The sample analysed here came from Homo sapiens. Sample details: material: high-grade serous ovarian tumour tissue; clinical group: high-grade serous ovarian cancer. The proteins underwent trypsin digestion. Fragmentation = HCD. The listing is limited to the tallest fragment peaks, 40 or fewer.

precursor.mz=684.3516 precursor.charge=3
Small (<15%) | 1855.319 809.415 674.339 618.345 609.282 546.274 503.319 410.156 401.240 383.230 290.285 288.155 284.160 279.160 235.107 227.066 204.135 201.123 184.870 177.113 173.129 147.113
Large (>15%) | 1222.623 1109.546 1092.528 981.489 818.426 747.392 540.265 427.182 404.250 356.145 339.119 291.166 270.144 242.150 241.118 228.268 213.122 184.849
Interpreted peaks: y1 +K (147.11), y2 +G (204.14), y3 +S (291.17), y4 +L (404.25), y5 +V (503.32), y6 +D (618.35), y7 +E (747.39), y8 +A (818.43), y9 +Y (981.49), y10 +Q (1109.55), y11 +L (1222.62), b2 +IQ (242.15), y10-NH3 (1092.53), y10-H2O^2 (546.27), STV-H2O internal (270.14), STV internal (288.16), LSTV internal (401.24)
Putative peptide: IQDALSTVLQYAEDVLSGK at M+1
Confidence: 0.85
Lower-ranked matches: IQ(+0.98)DALSTVLQYAEDVLSGK - 0.05
Mods: none; Elemental formula: C90H148N22O32; Calculated monoisotopic mass: 2049.0630 Da; Bonds covered: 12 of 18; Source protein: Eukaryotic translation initiation factor 3 subunit F (EIF3F, O00303); Organism: Homo sapiens; Precursor neutral mass: 2050.033 Da (M+1 peak)